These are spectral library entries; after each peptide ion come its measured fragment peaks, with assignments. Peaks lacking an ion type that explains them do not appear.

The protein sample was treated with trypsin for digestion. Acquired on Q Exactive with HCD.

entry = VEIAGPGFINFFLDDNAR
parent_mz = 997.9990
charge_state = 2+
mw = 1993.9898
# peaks
229.117;100.0 = b2
201.123;33.7 = a2
850.404;32.8 = y7
1111.512;31.7 = y9
120.081;29.3 = imm F
360.199;26.0 = y3
475.227;24.8 = y4
155.081;24.5 = internal-GP
342.201;23.7 = b3
703.333;20.4 = y6
1224.598;19.6 = y10
302.151;18.7 = internal-PGF
175.119;16.5 = y1
590.249;15.8 = y5
242.150;13.2 = internal-IAG
763.370;10.6 = y13^2
228.134;10.2 = internal-IN
212.103;9.5 = internal-GPG
185.128;7.1 = internal-IA
102.055;6.8 = imm E
359.171;6.5 = internal-GPGF
1525.721;5.7 = y13
157.134;5.7 = internal-IA-CO
371.193;5.6 = internal-EIAG
1583.752;5.3 = y14 13C
127.086;5.3 = internal-GP-CO
1371.646;5.0 = y11
685.320;4.9 = y6-H2O
1582.736;4.7 = y14
1428.683;4.3 = y12
158.093;4.2 = y1-NH3
753.385;4.2 = b8-H2O
283.139;4.1 = internal-AGPG
END
Confidence: almost certain, 99%

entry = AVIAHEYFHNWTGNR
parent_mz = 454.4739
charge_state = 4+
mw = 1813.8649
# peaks
110.071;100.0 = imm H
143.117;64.2 = a2
120.080;37.1 = imm F
136.075;23.7 = imm Y
447.231;21.1 = y4
209.102;18.2 = internal-AH
747.351;16.4 = y6
175.118;16.2 = y1
633.309;16.1 = y5
159.091;13.9 = imm W
157.133;11.4 = internal-IA-CO
171.112;10.3 = b2
487.553;8.9 = y11^3
346.183;8.6 = y3
267.109;8.3 = internal-HE
239.113;7.5 = internal-HE-CO
102.055;7.1 = imm E
442.708;6.9 = y7^2
185.128;6.6 = internal-IA
338.143;6.0 = internal-AHE
322.185;5.4 = internal-IAH
181.108;5.1 = internal-AH-CO
301.130;5.1 = internal-NW
884.408;5.0 = y7
577.242;4.9 = internal-HEYF
730.320;4.9 = y6-NH3
285.134;4.7 = internal-FH
158.091;4.3 = y1-NH3
112.087;3.8 = imm R-NH3
END
Confidence: almost certain, 99%

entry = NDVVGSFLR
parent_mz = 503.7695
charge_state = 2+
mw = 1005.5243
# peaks
230.076;100.0 = b2
678.390;93.3 = y6
579.322;87.7 = y5
120.080;63.6 = imm F
329.144;58.7 = b3
175.118;41.4 = y1
202.081;32.6 = a2
777.458;28.2 = y7
158.092;12.8 = y1-NH3
271.174;11.1 = y2-NH3
312.116;10.9 = b3-NH3
274.117;9.6 = internal-GSF-H2O
311.134;9.0 = b3-H2O
187.107;8.8 = internal-DV-CO
292.128;8.7 = internal-GSF
522.303;8.4 = y4
213.049;8.4 = b2-NH3
301.152;6.4 = a3
212.066;6.0 = b2-H2O
418.244;5.0 = y3-NH3
661.362;4.6 = y6-NH3
235.108;4.5 = internal-SF
561.313;4.4 = y5-H2O
562.299;4.2 = y5-NH3
288.202;4.1 = y2
892.482;4.1 = y8
405.213;3.9 = internal-GSFL
435.269;3.7 = y3
215.102;3.7 = internal-DV
112.087;3.6 = imm R-NH3
END
Confidence: almost certain, 99%

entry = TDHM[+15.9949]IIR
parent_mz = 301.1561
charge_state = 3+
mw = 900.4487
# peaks
484.321;100.0 = y4-CH4SO
110.071;95.3 = imm H
175.118;87.5 = y1
311.194;54.0 = y5-CH4SO^2
288.202;53.9 = y2
401.285;45.1 = y3
368.707;37.5 = y6-CH4SO^2
271.175;19.8 = y2-NH3
158.092;17.9 = y1-NH3
336.128;17.8 = b3-H2O
343.194;15.9 = y5^2
548.320;13.6 = y4
400.705;11.5 = y6^2
112.086;7.9 = imm R-NH3
400.125;7.0 = internal-DHM[+15.9949]
354.139;6.7 = b3
END
Confidence: almost certain, 99%

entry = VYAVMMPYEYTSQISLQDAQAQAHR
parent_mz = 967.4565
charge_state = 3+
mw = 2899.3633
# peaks
334.174;100.0 = b3
263.137;96.5 = b2
136.075;73.1 = imm Y
235.143;70.1 = a2
1224.602;29.2 = y11
390.163;26.5 = internal-PYE
233.127;22.5 = internal-PY-CO
175.118;19.0 = y1
261.122;18.6 = internal-PY
302.152;18.5 = internal-AVM
465.212;18.3 = internal-YAVM
781.400;17.6 = y7
235.108;17.5 = internal-YA
1103.525;16.7 = y19^2
405.246;15.6 = a4
312.177;13.1 = y2
104.053;12.2 = imm M
433.242;12.2 = b4
143.117;12.1 = internal-AV-CO
1024.486;11.9 = y9
231.115;11.8 = internal-VM
582.306;11.8 = y5
896.420;11.6 = y8
383.212;10.8 = y3
171.112;10.2 = internal-AV
511.269;10.2 = y4
553.224;9.3 = internal-PYEY
203.120;8.7 = internal-VM-CO
1137.564;8.7 = y10
1337.688;8.2 = y12
564.282;7.8 = b5
263.088;7.0 = internal-MM
710.369;6.3 = y6
536.285;5.5 = a5
293.112;5.3 = internal-YE
110.071;5.0 = imm H
1169.028;4.5 = y20^2
1094.999;4.5 = y19-NH3^2
433.191;4.4 = internal-AVMM
207.112;4.3 = internal-YA-CO
265.116;3.9 = internal-YT
1007.457;3.6 = y9-NH3
END
Confidence: almost certain, 99%